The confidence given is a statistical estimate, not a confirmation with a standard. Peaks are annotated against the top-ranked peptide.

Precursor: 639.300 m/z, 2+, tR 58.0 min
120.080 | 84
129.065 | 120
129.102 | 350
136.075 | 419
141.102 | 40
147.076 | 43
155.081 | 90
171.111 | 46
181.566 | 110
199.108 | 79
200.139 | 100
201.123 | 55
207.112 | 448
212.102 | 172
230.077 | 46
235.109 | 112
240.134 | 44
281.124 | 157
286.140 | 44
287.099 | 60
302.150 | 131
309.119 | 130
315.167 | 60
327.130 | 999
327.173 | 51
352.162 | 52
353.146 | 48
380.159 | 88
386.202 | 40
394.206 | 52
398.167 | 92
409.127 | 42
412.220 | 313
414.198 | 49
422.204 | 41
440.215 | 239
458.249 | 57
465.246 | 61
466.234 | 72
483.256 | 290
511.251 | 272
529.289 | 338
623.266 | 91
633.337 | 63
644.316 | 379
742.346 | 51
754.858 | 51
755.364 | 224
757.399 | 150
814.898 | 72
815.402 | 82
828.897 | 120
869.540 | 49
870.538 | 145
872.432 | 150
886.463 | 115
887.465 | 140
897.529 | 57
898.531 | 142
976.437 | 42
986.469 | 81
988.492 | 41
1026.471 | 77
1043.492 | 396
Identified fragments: 302.150 y(2) +PW; 458.249 y(3) +R; 529.289 y(4) +A; 644.316 y(5) +D; 757.399 y(6) +L; 872.432 y(7) +D; 986.469 y(8) +N; 1043.492 y(9) +G; 235.109 b(2) +AY; 1026.471 y(9)-NH3; 207.112 a(2); 287.099 internal-GND; 136.075 imm. Y
Rank 1: AYGNDLDARPW (moderate, 70%); alternatively AYGNDIDARPW (very low, 25%)

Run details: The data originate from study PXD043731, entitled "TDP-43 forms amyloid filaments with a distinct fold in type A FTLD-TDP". The sample comes from Homo sapiens. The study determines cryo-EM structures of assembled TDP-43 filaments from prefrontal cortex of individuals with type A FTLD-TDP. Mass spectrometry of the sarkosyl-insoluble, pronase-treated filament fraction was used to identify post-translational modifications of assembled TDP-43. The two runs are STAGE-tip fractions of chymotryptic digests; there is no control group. Digestion: chymotrypsin. Mass spectrometer: Orbitrap Eclipse. Fragmentation method: HCD.